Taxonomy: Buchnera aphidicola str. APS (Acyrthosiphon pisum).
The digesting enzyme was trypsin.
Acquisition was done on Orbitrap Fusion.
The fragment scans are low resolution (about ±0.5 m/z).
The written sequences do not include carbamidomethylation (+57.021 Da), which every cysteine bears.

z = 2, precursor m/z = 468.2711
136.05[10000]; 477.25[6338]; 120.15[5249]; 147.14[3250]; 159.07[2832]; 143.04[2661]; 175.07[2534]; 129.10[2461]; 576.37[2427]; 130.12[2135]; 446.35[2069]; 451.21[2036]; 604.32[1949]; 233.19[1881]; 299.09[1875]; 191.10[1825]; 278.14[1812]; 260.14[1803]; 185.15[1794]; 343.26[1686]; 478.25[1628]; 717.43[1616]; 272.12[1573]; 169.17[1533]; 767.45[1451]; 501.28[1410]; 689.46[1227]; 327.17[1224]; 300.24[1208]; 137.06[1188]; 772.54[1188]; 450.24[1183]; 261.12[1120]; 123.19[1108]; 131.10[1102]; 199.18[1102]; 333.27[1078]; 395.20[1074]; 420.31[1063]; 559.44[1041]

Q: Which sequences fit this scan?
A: QGLFFPVK (prob. 90%)

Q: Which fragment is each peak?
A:
y1	147.14
y3	343.26
b3	299.09
b4	446.35
y1-H2O	129.10
b2-NH3	169.17
b5-NH3	576.37
immonium F	120.15